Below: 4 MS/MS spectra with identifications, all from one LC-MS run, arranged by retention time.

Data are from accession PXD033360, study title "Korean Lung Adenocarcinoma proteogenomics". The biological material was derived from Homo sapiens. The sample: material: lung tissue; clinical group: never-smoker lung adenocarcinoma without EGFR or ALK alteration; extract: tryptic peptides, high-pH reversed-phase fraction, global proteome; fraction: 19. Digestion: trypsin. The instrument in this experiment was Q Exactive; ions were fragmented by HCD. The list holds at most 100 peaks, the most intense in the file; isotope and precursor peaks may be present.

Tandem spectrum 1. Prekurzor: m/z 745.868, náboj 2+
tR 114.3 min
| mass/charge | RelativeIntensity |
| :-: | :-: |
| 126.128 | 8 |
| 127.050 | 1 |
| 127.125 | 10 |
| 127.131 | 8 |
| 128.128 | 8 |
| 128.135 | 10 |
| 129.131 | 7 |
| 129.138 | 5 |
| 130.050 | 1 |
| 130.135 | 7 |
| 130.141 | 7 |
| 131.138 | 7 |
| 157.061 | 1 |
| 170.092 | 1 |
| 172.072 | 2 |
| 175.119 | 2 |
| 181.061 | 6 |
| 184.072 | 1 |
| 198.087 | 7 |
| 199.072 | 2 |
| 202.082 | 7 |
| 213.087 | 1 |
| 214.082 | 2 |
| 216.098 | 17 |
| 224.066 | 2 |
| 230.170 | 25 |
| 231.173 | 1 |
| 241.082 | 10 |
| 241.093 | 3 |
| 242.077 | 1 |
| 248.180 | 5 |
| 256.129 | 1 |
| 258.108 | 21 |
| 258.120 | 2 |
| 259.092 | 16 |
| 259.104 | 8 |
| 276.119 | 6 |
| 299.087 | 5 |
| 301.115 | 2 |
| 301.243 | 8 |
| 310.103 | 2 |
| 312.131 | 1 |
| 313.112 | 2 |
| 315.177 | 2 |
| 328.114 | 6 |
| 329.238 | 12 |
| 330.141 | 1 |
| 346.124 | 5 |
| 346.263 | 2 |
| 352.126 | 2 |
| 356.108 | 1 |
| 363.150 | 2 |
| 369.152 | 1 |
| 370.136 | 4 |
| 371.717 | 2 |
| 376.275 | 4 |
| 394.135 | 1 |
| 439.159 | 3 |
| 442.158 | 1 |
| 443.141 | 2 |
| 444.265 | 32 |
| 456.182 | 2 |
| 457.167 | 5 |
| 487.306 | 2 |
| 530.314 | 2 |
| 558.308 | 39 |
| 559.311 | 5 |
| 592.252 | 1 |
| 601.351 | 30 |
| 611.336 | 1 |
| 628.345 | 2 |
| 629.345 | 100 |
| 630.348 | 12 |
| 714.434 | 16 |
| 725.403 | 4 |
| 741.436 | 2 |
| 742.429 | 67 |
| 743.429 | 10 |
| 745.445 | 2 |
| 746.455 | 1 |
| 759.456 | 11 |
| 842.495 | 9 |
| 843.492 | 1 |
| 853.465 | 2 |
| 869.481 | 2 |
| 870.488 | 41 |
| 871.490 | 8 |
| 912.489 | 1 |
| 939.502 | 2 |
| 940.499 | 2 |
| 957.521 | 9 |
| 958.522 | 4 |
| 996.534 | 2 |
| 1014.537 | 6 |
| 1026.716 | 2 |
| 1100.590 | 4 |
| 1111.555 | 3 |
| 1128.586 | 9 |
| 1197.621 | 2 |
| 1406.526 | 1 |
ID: (+229.16)-VDNALQSGNSQE [near certain, 99%]
Stretches of unproven order: Q11-E12
Assignments: 276.119 (y(2)), 363.150 (y(3)), 329.238 (b(1)), 444.265 (b(2)), 558.308 (b(3)), 629.345 (b(4)), 742.429 (b(5)), 870.488 (b(6)), 957.521 (b(7)), 1014.537 (b(8)), 1128.586 (b(9)), 130.050 (y(1)-H2O), 258.108 (y(2)-H2O), 259.092 (y(2)-NH3), 346.124 (y(3)-NH3), 611.336 (b(4)-H2O), 725.403 (b(5)-NH3), 853.465 (b(6)-NH3), 939.502 (b(7)-H2O), 996.534 (b(8)-H2O), 1111.555 (b(9)-NH3), 301.243 (a(1)), 530.314 (a(3)), 601.351 (a(4)), 714.434 (a(5)), 842.495 (a(6)), 1100.590 (a(9)), 172.072 (internal-GN), 184.072 (internal-NS-H2O), 198.087 (internal-QS-H2O), 202.082 (internal-NS), 216.098 (internal-QS), 241.093 (internal-SGN-H2O), 259.104 (internal-SGN), 301.115 (internal-DNA), 312.131 (internal-NSQ-H2O), 330.141 (internal-NSQ), 230.170 (cleaved tag), 126.128 (reporter), 127.125 (reporter), 127.131 (reporter), 128.128 (reporter), 128.135 (reporter), 129.131 (reporter), 129.138 (reporter), 130.135 (reporter), 130.141 (reporter), 131.138 (reporter), 231.173 (cleaved tag 13C), 559.311 (b(3) 13C), 630.348 (b(4) 13C), 743.429 (b(5) 13C), 843.492 (a(6) 13C), 871.490 (b(6) 13C), 940.499 (b(7)-H2O 13C), 958.522 (b(7) 13C)

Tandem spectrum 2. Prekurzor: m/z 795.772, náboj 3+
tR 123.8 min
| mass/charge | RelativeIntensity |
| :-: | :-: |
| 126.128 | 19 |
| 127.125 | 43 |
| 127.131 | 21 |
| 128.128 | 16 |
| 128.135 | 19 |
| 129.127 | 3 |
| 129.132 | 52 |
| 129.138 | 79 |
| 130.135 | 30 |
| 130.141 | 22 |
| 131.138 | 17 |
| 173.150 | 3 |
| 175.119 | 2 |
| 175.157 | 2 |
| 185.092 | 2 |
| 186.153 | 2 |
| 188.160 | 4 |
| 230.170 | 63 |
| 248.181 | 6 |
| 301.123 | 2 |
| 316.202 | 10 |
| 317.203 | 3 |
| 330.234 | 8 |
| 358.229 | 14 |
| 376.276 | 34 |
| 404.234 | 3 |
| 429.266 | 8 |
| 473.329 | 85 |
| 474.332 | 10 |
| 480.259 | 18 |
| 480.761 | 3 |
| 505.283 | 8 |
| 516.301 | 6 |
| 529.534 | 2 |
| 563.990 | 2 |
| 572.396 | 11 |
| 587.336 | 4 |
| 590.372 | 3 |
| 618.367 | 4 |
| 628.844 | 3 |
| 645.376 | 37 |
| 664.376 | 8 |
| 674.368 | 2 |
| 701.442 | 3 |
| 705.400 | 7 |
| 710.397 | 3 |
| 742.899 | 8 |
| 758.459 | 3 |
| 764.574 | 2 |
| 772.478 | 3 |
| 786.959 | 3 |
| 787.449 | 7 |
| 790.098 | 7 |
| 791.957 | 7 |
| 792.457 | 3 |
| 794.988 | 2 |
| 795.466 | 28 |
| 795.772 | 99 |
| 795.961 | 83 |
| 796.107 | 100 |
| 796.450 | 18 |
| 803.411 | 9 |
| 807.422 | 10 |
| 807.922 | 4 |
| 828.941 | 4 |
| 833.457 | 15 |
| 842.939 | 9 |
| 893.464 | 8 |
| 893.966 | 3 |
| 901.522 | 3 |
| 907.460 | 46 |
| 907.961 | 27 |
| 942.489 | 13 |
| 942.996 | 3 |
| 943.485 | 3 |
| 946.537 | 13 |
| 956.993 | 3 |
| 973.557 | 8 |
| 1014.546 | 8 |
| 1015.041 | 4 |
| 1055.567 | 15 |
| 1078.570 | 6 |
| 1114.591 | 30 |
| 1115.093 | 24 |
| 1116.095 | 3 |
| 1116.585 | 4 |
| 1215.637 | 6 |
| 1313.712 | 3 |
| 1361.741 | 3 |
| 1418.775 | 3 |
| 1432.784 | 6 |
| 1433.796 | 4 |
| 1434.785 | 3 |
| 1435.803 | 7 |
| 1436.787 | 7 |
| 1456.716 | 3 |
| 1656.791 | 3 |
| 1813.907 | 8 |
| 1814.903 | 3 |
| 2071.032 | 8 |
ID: (+229.16)-QASASERLPSVEEAEVPK(+229.16) [near certain, 99%]
Organism: Homo sapiens; Stretches of unproven order: P9-S10, V11-E12
Assignments: 376.276 (y(1)), 473.329 (y(2)), 572.396 (y(3)), 701.442 (y(4)), 772.478 (y(5)), 901.522 (y(6)), 1313.712 (y(10)), 791.957 (y(12)^2), 1014.546 (y(17)^2), 358.229 (b(1)), 429.266 (b(2)), 516.301 (b(3)), 587.336 (b(4)), 674.368 (b(5)), 803.411 (b(6)), 480.259 (b(7)^2), 628.844 (b(10)^2), 742.899 (b(12)^2), 807.422 (b(13)^2), 842.939 (b(14)^2), 1813.907 (b(15)), 907.460 (b(15)^2), 956.993 (b(16)^2), 942.489 (b(7)-NH3), 1055.567 (b(8)-NH3), 330.234 (a(1)), 790.098 (prec-NH3^3), 795.772 (prec^3), 185.092 (internal-PS), 230.170 (cleaved tag), 126.128 (reporter), 127.125 (reporter), 127.131 (reporter), 128.128 (reporter), 128.135 (reporter), 129.127 (reporter), 129.132 (reporter), 129.138 (reporter), 130.135 (reporter), 130.141 (reporter), 131.138 (reporter), 474.332 (y(2) 13C), 480.761 (b(7)^2 13C), 792.457 (y(12)^2 13C), 796.107 (prec^3 13C), 807.922 (b(13)^2 13C), 907.961 (b(15)^2 13C), 943.485 (b(7)-NH3 13C), 1015.041 (y(17)^2 13C), 1814.903 (b(15) 13C)

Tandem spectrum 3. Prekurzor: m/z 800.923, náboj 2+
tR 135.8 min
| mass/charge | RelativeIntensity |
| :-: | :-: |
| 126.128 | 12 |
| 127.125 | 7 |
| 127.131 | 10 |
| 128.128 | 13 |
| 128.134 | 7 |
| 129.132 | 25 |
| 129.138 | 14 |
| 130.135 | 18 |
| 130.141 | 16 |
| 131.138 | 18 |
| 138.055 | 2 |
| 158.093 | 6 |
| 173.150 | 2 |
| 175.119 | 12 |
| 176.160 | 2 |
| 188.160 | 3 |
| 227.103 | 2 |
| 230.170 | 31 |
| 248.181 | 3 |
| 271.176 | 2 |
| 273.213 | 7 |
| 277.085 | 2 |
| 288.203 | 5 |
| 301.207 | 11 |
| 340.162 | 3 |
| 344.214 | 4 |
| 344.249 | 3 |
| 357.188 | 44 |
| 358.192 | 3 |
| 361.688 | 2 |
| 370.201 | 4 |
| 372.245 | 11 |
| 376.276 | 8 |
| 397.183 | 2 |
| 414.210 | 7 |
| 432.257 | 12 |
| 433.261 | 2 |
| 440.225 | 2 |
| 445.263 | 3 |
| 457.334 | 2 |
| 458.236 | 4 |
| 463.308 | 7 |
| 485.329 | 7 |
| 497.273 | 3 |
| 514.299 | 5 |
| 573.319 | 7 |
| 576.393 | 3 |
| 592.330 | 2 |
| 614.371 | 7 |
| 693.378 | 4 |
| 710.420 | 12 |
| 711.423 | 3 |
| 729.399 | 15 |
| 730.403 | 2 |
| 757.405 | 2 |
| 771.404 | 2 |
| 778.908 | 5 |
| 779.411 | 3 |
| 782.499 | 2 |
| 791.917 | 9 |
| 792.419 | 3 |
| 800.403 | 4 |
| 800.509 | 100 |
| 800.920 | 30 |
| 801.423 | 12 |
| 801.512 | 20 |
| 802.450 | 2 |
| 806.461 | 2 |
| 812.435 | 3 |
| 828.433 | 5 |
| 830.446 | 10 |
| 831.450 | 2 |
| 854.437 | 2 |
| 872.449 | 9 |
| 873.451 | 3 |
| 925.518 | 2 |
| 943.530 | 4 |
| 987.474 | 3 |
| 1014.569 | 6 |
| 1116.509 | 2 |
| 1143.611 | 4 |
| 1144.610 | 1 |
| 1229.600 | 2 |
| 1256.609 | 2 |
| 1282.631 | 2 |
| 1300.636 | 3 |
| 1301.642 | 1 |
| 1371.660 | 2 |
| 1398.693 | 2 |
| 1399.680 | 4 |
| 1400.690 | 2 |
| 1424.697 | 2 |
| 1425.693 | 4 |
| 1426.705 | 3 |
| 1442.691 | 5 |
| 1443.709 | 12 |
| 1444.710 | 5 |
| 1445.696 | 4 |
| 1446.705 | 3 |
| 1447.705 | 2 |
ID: (+229.16)-AALEDTLAETE(-18.01)AR [very likely, 85%]
Organism: Homo sapiens; Stretches of unproven order: E11-A12
Assignments: 175.119 (y(1)), 357.188 (y(3)), 458.236 (y(4)), 771.404 (y(7)), 872.449 (y(8)), 987.474 (y(9)), 1116.509 (y(10)), 1229.600 (y(11)), 1300.636 (y(12)), 301.207 (b(1)), 372.245 (b(2)), 485.329 (b(3)), 614.371 (b(4)), 729.399 (b(5)), 830.446 (b(6)), 943.530 (b(7)), 1014.569 (b(8)), 1143.611 (b(9)), 158.093 (y(1)-NH3), 340.162 (y(3)-NH3), 440.225 (y(4)-H2O), 854.437 (y(8)-H2O), 1282.631 (y(12)-H2O), 812.435 (b(6)-H2O), 925.518 (b(7)-H2O), 273.213 (a(1)), 344.249 (a(2)), 457.334 (a(3)), 802.450 (a(6)), 791.917 (prec-H2O^2), 800.920 (prec^2), 230.170 (cleaved tag), 126.128 (reporter), 127.125 (reporter), 127.131 (reporter), 128.128 (reporter), 128.134 (reporter), 129.132 (reporter), 129.138 (reporter), 130.135 (reporter), 130.141 (reporter), 131.138 (reporter), 358.192 (y(3) 13C), 730.403 (b(5) 13C), 792.419 (prec-H2O^2 13C), 801.423 (prec^2 13C), 831.450 (b(6) 13C), 873.451 (y(8) 13C), 1144.610 (b(9) 13C), 1301.642 (y(12) 13C)

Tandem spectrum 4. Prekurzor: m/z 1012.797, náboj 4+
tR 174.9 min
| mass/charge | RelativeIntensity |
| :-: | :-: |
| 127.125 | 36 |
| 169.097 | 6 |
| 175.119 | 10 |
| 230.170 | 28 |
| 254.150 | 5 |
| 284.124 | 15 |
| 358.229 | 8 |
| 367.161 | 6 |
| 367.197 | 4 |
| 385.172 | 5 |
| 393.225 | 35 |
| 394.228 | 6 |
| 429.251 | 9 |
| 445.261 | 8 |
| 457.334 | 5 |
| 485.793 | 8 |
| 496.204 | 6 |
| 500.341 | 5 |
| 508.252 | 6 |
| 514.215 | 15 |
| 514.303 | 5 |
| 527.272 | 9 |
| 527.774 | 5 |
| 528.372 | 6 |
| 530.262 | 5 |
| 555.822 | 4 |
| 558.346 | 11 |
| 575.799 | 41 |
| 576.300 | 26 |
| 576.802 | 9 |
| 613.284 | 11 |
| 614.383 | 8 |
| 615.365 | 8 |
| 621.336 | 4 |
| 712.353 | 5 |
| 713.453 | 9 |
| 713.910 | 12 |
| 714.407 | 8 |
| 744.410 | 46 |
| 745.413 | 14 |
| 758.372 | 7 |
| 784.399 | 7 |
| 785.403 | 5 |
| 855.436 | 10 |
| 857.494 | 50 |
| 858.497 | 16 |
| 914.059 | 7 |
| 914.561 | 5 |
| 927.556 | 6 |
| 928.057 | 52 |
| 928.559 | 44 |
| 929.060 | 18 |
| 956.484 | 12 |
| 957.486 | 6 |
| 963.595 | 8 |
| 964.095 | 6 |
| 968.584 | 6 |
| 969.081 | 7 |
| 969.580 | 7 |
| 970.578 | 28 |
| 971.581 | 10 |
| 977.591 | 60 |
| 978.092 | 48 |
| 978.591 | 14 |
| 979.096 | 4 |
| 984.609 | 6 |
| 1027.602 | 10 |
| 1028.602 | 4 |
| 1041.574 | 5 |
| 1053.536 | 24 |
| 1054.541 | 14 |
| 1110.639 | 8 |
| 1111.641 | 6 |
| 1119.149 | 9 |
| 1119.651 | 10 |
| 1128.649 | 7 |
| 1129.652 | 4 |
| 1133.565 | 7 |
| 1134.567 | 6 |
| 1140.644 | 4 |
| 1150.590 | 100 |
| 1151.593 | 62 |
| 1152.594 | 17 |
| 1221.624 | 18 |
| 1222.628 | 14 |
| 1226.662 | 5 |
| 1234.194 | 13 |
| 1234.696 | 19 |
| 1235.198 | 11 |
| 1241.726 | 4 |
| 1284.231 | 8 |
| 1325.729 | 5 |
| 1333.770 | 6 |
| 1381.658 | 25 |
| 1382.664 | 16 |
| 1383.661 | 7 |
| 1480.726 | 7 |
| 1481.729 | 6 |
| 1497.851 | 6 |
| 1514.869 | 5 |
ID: (+229.16)-QSLGELIGTLNAAK(+229.16)VPADTEVVC(+57.02)APPTAYIDFAR selected as M+2 [near certain, 99%]
Organism: Homo sapiens; Stretches of unproven order: N11-A13, P16-D18, T19-E20, F32-A33
Assignments: 175.119 (y(1)), 393.225 (y(3)), 508.252 (y(4)), 621.336 (y(5)), 784.399 (y(6)), 855.436 (y(7)), 956.484 (y(8)), 1053.536 (y(9)), 527.272 (y(9)^2), 1150.590 (y(10)), 575.799 (y(10)^2), 1221.624 (y(11)), 1381.658 (y(12)), 1480.726 (y(13)), 358.229 (b(1)), 445.261 (b(2)), 558.346 (b(3)), 615.365 (b(4)), 744.410 (b(5)), 857.494 (b(6)), 970.578 (b(7)), 1027.602 (b(8)), 1128.649 (b(9)), 1241.726 (b(10)), 1497.851 (b(13)), 928.057 (b(14)^2), 977.591 (b(15)^2), 1119.149 (b(18)^2), 1234.194 (b(20)^2), 1133.565 (y(10)-NH3), 1110.639 (b(9)-H2O), 968.584 (b(15)-H2O^2), 169.097 (internal-PA), 284.124 (internal-PAD), 367.197 (internal-APPT), 385.172 (internal-PADT), 457.334 (internal-K(+229.16)V), 500.341 (internal-AAK(+229.16)), 514.215 (internal-PADTE), 528.372 (internal-AK(+229.16)V), 530.262 (internal-PPTAY), 613.284 (internal-PADTEV), 614.383 (internal-NAAK(+229.16)), 230.170 (cleaved tag), 127.125 (reporter), 394.228 (y(3) 13C), 527.774 (y(9)^2 13C), 576.300 (y(10)^2 13C), 576.802 (y(10)^2 13C2), 745.413 (b(5) 13C), 785.403 (y(6) 13C), 858.497 (b(6) 13C), 928.559 (b(14)^2 13C), 929.060 (b(14)^2 13C2), 957.486 (y(8) 13C), 969.081 (b(15)-H2O^2 13C), 969.580 (b(15)-H2O^2 13C2), 971.581 (b(7) 13C), 978.092 (b(15)^2 13C), 978.591 (b(15)^2 13C2), 979.096 (b(15)^2 13C3), 1028.602 (b(8) 13C), 1054.541 (y(9) 13C), 1111.641 (b(9)-H2O 13C), 1119.651 (b(18)^2 13C), 1129.652 (b(9) 13C), 1134.567 (y(10)-NH3 13C), 1151.593 (y(10) 13C), 1152.594 (y(10) 13C2), 1222.628 (y(11) 13C), 1234.696 (b(20)^2 13C), 1235.198 (b(20)^2 13C2), 1382.664 (y(12) 13C), 1383.661 (y(12) 13C2), 1481.729 (y(13) 13C)